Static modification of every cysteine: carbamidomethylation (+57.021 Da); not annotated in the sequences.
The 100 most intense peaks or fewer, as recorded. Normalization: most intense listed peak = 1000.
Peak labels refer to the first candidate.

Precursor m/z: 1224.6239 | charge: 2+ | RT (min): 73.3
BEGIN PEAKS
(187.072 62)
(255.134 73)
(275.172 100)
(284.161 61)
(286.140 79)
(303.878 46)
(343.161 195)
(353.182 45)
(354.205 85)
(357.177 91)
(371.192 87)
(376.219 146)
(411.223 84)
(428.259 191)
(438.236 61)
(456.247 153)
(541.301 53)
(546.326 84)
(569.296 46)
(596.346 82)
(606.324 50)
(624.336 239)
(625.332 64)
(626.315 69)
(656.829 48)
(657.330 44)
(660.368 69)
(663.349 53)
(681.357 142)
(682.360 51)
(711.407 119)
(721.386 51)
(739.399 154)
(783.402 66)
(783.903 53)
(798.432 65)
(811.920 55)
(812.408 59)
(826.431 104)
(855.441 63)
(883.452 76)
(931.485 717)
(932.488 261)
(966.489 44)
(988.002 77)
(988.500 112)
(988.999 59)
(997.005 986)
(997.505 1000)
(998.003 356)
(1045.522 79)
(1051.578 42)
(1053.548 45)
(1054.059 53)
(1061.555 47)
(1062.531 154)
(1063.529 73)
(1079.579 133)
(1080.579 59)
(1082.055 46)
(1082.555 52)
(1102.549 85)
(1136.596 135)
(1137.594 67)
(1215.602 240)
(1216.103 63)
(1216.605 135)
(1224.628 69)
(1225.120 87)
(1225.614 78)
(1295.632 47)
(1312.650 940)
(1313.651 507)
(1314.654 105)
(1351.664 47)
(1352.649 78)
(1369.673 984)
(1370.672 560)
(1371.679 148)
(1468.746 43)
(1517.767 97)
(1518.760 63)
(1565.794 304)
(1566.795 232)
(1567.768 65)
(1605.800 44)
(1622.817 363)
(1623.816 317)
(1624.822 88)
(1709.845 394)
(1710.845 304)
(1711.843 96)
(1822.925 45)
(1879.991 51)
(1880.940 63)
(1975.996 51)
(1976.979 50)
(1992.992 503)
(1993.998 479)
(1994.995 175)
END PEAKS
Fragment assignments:
275.172	y3
376.219	y4
546.326	y6
660.368	y7
931.485	y10
1045.522	y11
1102.549	y12
1215.602	y13
1312.650	y14
656.829	y14++
1369.673	y15
1468.746	y16
1565.794	y17
783.402	y17++
1622.817	y18
1709.845	y19
1822.925	y20
1992.992	y22
997.005	y22++
1053.548	y23++
1082.055	y24++
187.072	b2
286.140	b3
343.161	b4
456.247	b5
569.296	b6
626.315	b7
739.399	b8
826.431	b9
883.452	b10
1079.579	b12
1136.596	b13
1517.767	b17
1295.632	y14-NH3
1351.664	y15-H2O
1352.649	y15-NH3
1605.800	y18-NH3
988.002	y22-H2O++
988.500	y22-NH3++
438.236	b5-H2O
721.386	b8-H2O
1061.555	b12-H2O
541.301	a6
711.407	a8
798.432	a9
1051.578	a12
1224.628	parent++
284.161	int. GLP(+15.99)
371.192	int. P(+15.99)GLS
657.330	y14++ isotope
783.903	y17++ isotope
932.488	y10 isotope
988.999	y22-NH3++ isotope
997.505	y22++ isotope
998.003	y22++ 2nd isotope
1054.059	y23++ isotope
1080.579	b12 isotope
1082.555	y24++ isotope
1137.594	b13 isotope
1216.605	y13 isotope
1225.120	parent++ isotope
1225.614	parent++ 2nd isotope
1313.651	y14 isotope
1314.654	y14 2nd isotope
1370.672	y15 isotope
1371.679	y15 2nd isotope
1518.760	b17 isotope
1566.795	y17 isotope
1623.816	y18 isotope
1624.822	y18 2nd isotope
1710.845	y19 isotope
1711.843	y19 2nd isotope
1993.998	y22 isotope
1994.995	y22 2nd isotope
Putative IDs:
  GEVGLP(+15.99)GLSGPVGPP(+15.99)GNP(+15.99)GTNGLTGAK [likely]
Observed mass: 2447.233 Da

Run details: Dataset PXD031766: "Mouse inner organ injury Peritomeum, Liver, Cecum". The biological source of the sample is Mus musculus. The sample: strain: C57BL/6J; genotype: wild type; material: peritoneum; site: distant wound; treatment: surface matrix labeling with NHS-biotin and distant injury; time: 24 hours post injury; extract: streptavidin pulldown of biotin-labeled matrix. Digestion protease: trypsin. How were the spectra acquired? On Q Exactive HF, using HCD.